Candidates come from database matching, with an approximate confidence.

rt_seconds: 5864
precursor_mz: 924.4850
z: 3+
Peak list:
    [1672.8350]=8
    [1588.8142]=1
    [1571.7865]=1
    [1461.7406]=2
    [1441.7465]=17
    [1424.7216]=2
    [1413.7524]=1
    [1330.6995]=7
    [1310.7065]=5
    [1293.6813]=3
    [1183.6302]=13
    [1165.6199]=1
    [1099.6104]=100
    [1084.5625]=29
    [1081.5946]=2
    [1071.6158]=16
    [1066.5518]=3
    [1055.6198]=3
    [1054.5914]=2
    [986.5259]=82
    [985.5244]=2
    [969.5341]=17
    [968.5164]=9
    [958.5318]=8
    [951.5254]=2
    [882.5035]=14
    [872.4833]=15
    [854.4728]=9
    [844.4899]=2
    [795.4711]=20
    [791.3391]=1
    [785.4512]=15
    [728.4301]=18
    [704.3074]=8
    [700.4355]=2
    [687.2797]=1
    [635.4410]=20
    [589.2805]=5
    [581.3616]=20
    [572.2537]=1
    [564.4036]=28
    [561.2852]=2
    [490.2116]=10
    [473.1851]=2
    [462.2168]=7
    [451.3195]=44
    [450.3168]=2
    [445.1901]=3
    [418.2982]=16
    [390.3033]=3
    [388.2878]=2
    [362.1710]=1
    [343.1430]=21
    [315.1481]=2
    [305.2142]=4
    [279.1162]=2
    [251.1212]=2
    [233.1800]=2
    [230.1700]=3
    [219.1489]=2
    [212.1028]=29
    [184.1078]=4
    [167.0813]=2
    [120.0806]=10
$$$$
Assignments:
451.3195: y1+ +K[+304.2071]
564.4036: y2+ +L
635.4410: y3+ +A
795.4711: y4+ +C[+57.0215]
882.5035: y5+ +S
969.5341: y6+ +S
1084.5625: y7+ +D
1183.6302: y8+ +V
1330.6995: y9+ +F
1461.7406: y10+ +M
1672.8350: y12+ +PN
418.2982: b1+ +[+304.2071]-I
581.3616: b2+ +Y
728.4301: b3+ +F
785.4512: b4+ +G
872.4833: b5+ +S
986.5259: b6+ +N
1099.6104: b7+ +I
1310.7065: b9+ +PN
1441.7465: b10+ +M
1588.8142: b11+ +F
951.5254: y6-H2O+
1066.5518: y7-H2O+
1165.6199: y8-H2O+
854.4728: b5-H2O+
968.5164: b6-H2O+
1081.5946: b7-H2O+
1293.6813: b9-NH3+
1424.7216: b10-NH3+
1571.7865: b11-NH3+
390.3033: a1+
700.4355: a3+
844.4899: a5+
958.5318: a6+
1071.6158: a7+
1413.7524: a10+
184.1078: internal PN-CO
212.1028: internal PN
251.1212: internal MF-CO
279.1162: internal MF
343.1430: internal PNM
362.1710: internal FVD
490.2116: internal PNMF
589.2805: internal PNMFV
704.3074: internal PNMFVD
120.0806: immonium F
305.2142: tag ion
Candidate: [+304.2071]-IYFGSNIPNMFVDSSC[+57.0215]ALK[+304.2071]
Confidence in the match: 99%
Modifications: a TMTpro tag on the N-terminus, carbamidomethylation on C16 and a TMTpro tag on K19 | Mass error: +0.4 ppm | Cleavages seen: 17 of 18 | From protein: Erlin-1 (Erlin1, B1WBY7) | Protein's organism: Rattus norvegicus | Measured neutral mass: 2770.433 Da | Residues whose order the peaks leave open: P8-N9

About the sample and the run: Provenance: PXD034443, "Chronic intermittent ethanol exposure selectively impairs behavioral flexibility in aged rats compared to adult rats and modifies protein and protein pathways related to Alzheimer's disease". The specimen is from Rattus norvegicus. Sample details: material: hippocampus; time: young adult (8 weeks old at start); tmt mix: ethanol gavage and water gavage rats; fraction: 19. Enzyme: trypsin. Mass spectrometer used: Q Exactive HF.